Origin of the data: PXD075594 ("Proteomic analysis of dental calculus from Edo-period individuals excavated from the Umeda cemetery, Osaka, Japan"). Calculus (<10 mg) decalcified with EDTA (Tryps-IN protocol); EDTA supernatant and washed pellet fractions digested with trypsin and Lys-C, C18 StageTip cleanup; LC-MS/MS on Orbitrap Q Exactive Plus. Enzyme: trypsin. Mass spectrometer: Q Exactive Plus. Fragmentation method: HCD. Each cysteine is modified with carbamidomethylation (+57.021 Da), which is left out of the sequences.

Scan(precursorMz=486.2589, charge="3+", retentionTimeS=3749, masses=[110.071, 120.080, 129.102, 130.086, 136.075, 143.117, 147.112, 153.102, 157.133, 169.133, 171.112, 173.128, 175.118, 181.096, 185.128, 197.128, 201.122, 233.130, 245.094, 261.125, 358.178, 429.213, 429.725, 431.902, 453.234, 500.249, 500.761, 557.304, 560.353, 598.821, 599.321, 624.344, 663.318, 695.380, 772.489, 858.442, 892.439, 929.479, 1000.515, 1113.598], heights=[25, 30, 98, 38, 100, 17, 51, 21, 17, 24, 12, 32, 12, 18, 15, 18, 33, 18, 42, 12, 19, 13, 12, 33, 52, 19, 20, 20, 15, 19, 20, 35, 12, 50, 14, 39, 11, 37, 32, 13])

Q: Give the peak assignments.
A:
147.112 y1 +K
624.344 y5
695.380 y6 +A
858.442 y7 +Y
429.725 y7++
929.479 y8 +A
1000.515 y9 +A
500.761 y9++
1113.598 y10 +L
557.304 y10++
453.234 y12+++ +PM(+15.99)
197.128 b2 +VP
599.321 b6
129.102 y1-H2O
130.086 y1-NH3
169.133 a2
157.133 int LA-CO
185.128 int LA
233.130 int M(+15.99)L-CO
245.094 int PM(+15.99)
261.125 int M(+15.99)L
358.178 int PM(+15.99)L
429.213 int PM(+15.99)LA
500.249 int PM(+15.99)LAA
663.318 int PM(+15.99)LAAY
136.075 imm Y

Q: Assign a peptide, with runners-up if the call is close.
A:
  VPM(+15.99)LAAYAYRASK | 0.99